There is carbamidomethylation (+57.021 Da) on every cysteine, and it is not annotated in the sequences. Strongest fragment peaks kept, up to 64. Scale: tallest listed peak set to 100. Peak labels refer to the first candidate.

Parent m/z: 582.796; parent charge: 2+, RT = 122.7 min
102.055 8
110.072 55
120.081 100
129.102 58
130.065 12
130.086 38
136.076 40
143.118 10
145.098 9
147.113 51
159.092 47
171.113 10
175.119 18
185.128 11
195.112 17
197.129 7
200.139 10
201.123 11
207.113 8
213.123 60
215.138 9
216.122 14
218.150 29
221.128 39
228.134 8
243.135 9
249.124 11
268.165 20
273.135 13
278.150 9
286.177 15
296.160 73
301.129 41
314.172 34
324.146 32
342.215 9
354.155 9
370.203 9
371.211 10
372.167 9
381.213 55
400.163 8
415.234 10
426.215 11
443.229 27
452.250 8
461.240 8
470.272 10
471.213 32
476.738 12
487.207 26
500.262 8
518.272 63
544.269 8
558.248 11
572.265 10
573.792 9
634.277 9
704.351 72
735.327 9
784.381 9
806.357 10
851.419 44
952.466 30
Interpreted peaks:
y1 +K	147.113
y2 +A	218.150
y3 +Y	381.213
y4 +H	518.272
y5 +W	704.351
y6 +F	851.419
y6^2+	426.215
y7 +T	952.466
y7^2+	476.738
b2 +[Formyl]-LA	213.123
b3 +T	314.172
b4 +F	461.240
b6 +WH	784.381
y1-H2O	129.102
y1-NH3	130.086
y2-H2O	200.139
y2-NH3	201.123
y4-H2O	500.262
b2-H2O	195.112
b3-H2O	296.160
b4-H2O	443.229
a2	185.128
a3	286.177
precursor-H2O^2+	573.792
int(TF-CO)	221.128
int(TF)	249.124
int(HY-CO)	273.135
int(HY)	301.129
int(WH)	324.146
int(HYA)	372.167
int(FWH)	471.213
int(WHY)	487.207
int(WHYA)	558.248
int(TFWH)	572.265
int(FWHY)	634.277
immonium H	110.072
immonium F	120.081
immonium Y	136.076
immonium W	159.092
Proposed sequence: [Formyl]-LATFWHYAK
Est. probability: 90%
Formula: C58H77N13O13; Protein: ATP synthase F(0) complex subunit g, mitochondrial (Atp5mg, Q9CPQ8); Residues: 27-35; Organism: Mus musculus; Measured neutral mass: 1163.577 Da; Order not shown by the fragments: L1-A2

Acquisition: Sample from Mus musculus. Recorded for this sample: genotype: wild type; material: kidney; extract: integral membrane fraction (carbonate-extracted); time: adult. Proteins were cut into peptides with trypsin.